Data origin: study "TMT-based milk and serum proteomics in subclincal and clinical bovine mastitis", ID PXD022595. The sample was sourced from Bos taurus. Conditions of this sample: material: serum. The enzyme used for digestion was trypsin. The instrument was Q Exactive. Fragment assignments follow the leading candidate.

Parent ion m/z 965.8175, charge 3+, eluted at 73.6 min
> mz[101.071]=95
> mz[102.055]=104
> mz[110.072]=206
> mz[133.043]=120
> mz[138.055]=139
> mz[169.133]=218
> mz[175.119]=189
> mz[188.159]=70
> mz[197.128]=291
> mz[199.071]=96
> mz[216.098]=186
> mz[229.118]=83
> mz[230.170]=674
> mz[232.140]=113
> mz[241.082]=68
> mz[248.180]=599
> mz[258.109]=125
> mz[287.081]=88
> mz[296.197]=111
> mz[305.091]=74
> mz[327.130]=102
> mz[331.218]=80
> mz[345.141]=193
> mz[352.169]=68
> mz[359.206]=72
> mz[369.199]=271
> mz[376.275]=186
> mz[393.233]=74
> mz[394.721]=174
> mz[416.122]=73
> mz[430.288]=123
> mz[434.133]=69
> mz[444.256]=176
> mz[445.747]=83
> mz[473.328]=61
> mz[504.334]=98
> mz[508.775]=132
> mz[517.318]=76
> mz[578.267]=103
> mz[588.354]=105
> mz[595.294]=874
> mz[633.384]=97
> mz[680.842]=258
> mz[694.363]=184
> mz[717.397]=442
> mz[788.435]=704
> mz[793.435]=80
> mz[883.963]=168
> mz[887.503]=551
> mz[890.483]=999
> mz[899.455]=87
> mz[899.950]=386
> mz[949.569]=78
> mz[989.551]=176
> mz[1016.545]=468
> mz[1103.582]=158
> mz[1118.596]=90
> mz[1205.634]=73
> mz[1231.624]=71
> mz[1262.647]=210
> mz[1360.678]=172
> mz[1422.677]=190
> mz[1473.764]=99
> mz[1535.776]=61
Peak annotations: y1 +R (175.119), y2 +G (232.140), y3 +H (369.199), y5 +PE (595.294), y6 +V (694.363), y7 +V (793.435), y8 +P (890.483), y8++ (445.747), y9 +V (989.551), y10 +E (1118.596), y11 +S (1205.634), y12 +G (1262.647), y13 +C[+57.0215] (1422.677), y14 +L (1535.776), b1 +[+229.1629]-T (331.218), b2 +V (430.288), b3 +S (517.318), b4 +A (588.354), b5 +E (717.397), b6 +A (788.435), b7 +V (887.503), b8 +E (1016.545), b9 +S (1103.582), b11 +QE (1360.678), b12 +L (1473.764), y3-NH3 (352.169), y5-NH3 (578.267), int(VP-CO) (169.133), int(VP) (197.128), int(SQ) (216.098), int(VE) (229.118), int(QE) (258.109), int(C[+57.0215]GS-H2O) (287.081), int(VPV) (296.197), int(C[+57.0215]GS) (305.091), int(ESQ-H2O) (327.130), int(ESQ) (345.141), int(C[+57.0215]GSE) (434.133), imm. Q (101.071), imm. E (102.055), imm. H (110.072), imm. C(cam) (133.043), tag ion (230.170)
Best match: [+229.1629]-TVSAEAVESQELC[+57.0215]GSEVPVVPEHGR
Confidence in the match: high, 99%
Modified residues: a TMT 6/10/11-plex tag on the N-terminus and carbamidomethylation on C13 | Formula: C119[13C]4H200N33[15N]O44S | Calculated mass: 2894.4283 Da | Precursor error: +0.8 ppm | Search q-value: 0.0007 | Source protein: Alpha-2-macroglobulin (A2M, Q7SIH1) | Protein's organism: Bos taurus | Observed mass: 2894.431 Da